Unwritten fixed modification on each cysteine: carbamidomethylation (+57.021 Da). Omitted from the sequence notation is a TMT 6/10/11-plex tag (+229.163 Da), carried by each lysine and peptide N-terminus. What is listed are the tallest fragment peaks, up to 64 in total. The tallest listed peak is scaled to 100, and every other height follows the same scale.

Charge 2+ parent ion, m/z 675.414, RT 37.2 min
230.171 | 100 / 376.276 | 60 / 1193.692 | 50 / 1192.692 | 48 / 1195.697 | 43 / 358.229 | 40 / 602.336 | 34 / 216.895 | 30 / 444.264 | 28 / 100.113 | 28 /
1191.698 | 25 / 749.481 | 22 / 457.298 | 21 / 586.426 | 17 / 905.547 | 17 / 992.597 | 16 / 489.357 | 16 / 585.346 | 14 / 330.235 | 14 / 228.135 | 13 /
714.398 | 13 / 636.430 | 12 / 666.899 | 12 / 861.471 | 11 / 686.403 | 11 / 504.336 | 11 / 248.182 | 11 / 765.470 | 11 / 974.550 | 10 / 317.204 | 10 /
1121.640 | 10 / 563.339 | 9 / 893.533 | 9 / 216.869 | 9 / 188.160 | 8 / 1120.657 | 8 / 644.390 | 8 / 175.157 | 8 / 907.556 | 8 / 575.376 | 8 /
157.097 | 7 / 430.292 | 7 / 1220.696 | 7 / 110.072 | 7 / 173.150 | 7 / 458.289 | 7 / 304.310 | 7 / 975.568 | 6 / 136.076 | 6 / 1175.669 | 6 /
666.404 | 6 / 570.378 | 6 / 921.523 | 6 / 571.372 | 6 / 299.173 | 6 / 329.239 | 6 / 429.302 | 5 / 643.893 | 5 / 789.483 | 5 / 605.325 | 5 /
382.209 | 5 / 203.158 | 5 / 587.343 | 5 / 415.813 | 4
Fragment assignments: y1+ +K (376.276) | y2+ +L (489.357) | y3+ +F (636.430) | y4+ +E (765.470) | y5+ +Q (893.533) | y6+ +V (992.597) | b1+ +Q (358.229) | b2+ +V (457.298) | b3+ +Q (585.346) | b4+ +E (714.398) | b5+ +F (861.471) | b6+ +L (974.550) | y6-NH3+ (975.568) | a1+ (330.235) | a2+ (429.302) | a4+ (686.403) | p-H2O++ (666.404) | p-NH3++ (666.899) | whole tag (230.171)
Interpretation: QVQEFLK
Posterior probability: 99%
Next best: none found
Modified residues: only the fixed ones; Calculated monoisotopic mass: 1348.8120 Da; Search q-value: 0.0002; From protein: Protein disulfide-isomerase A4 (Pdia4, P38659); Protein's organism: Rattus norvegicus; Precursor neutral mass: 1348.813 Da; Order taken from the database: none

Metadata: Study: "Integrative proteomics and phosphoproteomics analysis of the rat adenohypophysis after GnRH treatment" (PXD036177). Sample from Rattus norvegicus. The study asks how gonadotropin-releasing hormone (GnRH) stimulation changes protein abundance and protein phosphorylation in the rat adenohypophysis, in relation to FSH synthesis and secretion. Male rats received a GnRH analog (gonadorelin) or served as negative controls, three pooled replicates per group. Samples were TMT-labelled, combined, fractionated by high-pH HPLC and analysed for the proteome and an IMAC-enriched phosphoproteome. Sample conditions: material: adenohypophysis; multiplexed conditions: negative control and GnRH (gonadorelin) treated. For digestion, trypsin was used. Mass spectrometer Q Exactive HF, fragmentation HCD.